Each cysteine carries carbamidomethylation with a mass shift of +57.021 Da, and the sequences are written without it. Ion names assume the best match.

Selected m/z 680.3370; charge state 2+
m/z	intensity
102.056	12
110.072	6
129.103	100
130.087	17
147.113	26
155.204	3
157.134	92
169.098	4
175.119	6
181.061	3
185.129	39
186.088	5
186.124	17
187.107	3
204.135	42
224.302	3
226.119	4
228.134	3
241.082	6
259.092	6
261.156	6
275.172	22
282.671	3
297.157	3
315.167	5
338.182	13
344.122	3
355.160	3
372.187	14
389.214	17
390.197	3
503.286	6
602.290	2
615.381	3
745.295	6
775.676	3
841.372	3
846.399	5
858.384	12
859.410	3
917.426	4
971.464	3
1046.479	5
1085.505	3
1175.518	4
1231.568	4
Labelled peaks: y1-H2O = 129.103 | y2 = 204.135 | y1 = 147.113 | y3 = 275.172 | y4 = 389.214 | y1-NH3 = 130.087 | b2 = 186.124 | y4-NH3 = 372.187 | b8 = 858.384 | immonium E = 102.056 | b7 = 745.295 | b3 = 315.167 | y12 = 1231.568 | b2-NH3 = 169.098 | y6 = 615.381 | b9 = 971.464 | y2-NH3 = 187.107 | b10 = 1085.505 | b8-NH3 = 841.372 | b3-H2O = 297.157
Match: KGEEDADLINAGK 0.90
Modified residues: none
Elemental formula: C56H94N16O23
Monoisotopic mass: 1358.6678 Da
Backbone bonds with an ion: 9 of 12

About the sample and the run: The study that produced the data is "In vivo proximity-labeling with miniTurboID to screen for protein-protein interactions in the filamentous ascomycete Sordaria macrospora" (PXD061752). The sample was taken from Sordaria macrospora. Sample details: material: mycelium, biotin affinity-enriched proteins; medium: Biomalt maize medium. Protease used: trypsin. The peptides were measured on Q Exactive HF. Charge deconvolution was applied to those fragments whose charge was readable.